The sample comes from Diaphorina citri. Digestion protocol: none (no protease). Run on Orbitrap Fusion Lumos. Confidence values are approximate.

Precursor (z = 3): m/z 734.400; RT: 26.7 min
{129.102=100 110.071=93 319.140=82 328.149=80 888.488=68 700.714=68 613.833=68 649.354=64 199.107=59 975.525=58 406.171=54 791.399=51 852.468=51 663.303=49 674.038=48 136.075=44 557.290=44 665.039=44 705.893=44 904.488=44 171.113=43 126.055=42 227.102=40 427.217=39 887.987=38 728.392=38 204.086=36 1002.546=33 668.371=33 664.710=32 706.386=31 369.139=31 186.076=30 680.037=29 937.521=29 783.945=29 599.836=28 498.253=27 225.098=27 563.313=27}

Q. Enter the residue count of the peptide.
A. Residues: 21.

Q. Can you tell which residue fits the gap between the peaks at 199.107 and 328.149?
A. Gap 129.042: glutamate (E), residue mass 129.043.

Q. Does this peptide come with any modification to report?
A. None to report.

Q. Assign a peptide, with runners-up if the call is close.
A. TPEVAHAKAAHLALKSAVSHY (confidence 99%)

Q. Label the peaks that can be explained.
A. 110.071 = H immonium; 136.075 = Y immonium; 171.113 = a2; 199.107 = b2; 225.098 = int SH; 227.102 = int PE; 319.140 = y2; 328.149 = b3; 406.171 = y3; 427.217 = b4; 498.253 = b5; 557.290 = b11^2+; 613.833 = b12^2+; 649.354 = b13^2+; 663.303 = y6; 700.714 = y20^3+; 705.893 = b14^2+; 728.392 = parent-18^3+; 783.945 = y15^2+; 791.399 = y7; 852.468 = y16^2+; 887.987 = y17^2+; 888.488 = y17^2+ isotope; 904.488 = y8; 937.521 = y18^2+; 975.525 = y9